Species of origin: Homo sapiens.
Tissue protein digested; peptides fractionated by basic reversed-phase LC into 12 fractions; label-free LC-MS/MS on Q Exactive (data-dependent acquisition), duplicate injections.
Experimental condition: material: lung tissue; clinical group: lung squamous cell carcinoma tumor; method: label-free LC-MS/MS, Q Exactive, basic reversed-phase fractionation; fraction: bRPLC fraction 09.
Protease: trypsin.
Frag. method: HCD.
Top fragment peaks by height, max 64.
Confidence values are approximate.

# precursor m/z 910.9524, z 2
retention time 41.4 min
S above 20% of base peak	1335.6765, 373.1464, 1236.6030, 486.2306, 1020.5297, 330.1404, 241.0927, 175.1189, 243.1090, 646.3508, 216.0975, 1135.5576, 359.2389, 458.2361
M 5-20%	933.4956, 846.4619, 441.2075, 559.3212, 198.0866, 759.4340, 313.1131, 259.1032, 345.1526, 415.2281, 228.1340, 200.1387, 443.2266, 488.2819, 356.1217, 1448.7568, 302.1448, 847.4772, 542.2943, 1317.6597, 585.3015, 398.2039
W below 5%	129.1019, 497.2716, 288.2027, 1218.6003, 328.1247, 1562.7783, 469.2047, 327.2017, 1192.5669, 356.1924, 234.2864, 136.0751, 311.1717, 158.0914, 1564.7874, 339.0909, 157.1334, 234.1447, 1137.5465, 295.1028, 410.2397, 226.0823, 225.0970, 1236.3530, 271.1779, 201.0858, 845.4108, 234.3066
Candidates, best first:
1) (+43.01)-SQNIVTDSSSLSAEAIR (secure)
Modified residues: carbamylation on the N-terminus
Molecular formula: C73H125N23O31
Precursor mass error: -0.5 ppm
Interpreted peaks:
| m/z | ion |
|---|---|
| 158.0914 | y1-NH3 |
| 175.1189 | y1 |
| 200.1387 | int(NI-CO) |
| 201.0858 | int(AE) |
| 228.1340 | int(NI) |
| 241.0927 | b2-H2O |
| 243.1090 | int(QN) |
| 259.1032 | b2 |
| 271.1779 | y2-NH3 |
| 288.2027 | y2 |
| 327.2017 | int(NIV) |
| 345.1526 | a3 |
| 356.1217 | b3-NH3 |
| 356.1924 | int(QNI) |
| 359.2389 | y3 |
| 373.1464 | b3 |
| 415.2281 | y8-NH3++ |
| 458.2361 | a4 |
| 469.2047 | b4-NH3 |
| 486.2306 | b4 |
| 488.2819 | y4 |
| 542.2943 | y5-NH3 |
| 559.3212 | y5 |
| 585.3015 | b5 |
| 646.3508 | y6 |
| 759.4340 | y7 |
| 846.4619 | y8 |
| 933.4956 | y9 |
| 1020.5297 | y10 |
| 1135.5576 | y11 |
| 1218.6003 | y12-H2O |
| 1236.6030 | y12 |
| 1317.6597 | y13-H2O |
| 1335.6765 | y13 |
| 1448.7568 | y14 |